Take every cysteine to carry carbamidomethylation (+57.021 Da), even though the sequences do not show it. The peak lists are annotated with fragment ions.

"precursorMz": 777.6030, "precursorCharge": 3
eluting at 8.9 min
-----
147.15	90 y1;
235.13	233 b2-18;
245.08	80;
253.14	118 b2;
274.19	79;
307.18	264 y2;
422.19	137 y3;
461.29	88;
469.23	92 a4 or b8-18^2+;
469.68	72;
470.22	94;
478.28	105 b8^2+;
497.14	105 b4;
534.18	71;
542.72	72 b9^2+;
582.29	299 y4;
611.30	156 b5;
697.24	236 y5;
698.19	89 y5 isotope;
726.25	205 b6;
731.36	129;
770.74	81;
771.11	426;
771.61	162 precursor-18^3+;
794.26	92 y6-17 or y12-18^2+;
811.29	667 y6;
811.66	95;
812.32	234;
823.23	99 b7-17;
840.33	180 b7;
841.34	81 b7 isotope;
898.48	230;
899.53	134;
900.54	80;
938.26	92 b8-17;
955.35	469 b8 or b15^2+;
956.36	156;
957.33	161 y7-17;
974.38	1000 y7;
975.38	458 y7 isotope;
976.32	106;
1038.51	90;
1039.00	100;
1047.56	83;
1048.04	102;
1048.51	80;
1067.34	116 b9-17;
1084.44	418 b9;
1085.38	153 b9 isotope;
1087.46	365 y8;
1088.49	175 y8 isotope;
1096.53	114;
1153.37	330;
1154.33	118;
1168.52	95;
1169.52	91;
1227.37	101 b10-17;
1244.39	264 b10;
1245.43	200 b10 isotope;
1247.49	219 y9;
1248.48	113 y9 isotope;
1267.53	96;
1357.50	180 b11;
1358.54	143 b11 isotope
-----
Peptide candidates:
1. DHDENDNDECLYNDCDCK, 99%
PTMs: only the fixed ones; Formula: C88H127N27O42S3; Matched intensity: 70%; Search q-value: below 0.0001; Protein match: Uncharacterized protein (Nmar_1445, A9A3S9); Location: 128-145; Order taken from the database: D1-H2, D3-E4

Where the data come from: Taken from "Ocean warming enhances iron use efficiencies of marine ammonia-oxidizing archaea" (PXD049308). The sample was taken from Nitrosopumilus maritimus SCM1. Sample details: strain: SCM1; material: whole cells; medium: trace metal clean medium with 1 mM ammonia. Digestion protease: trypsin. Spectra from Orbitrap Fusion. Low-resolution MS/MS; allow 0.5 m/z on fragment masses.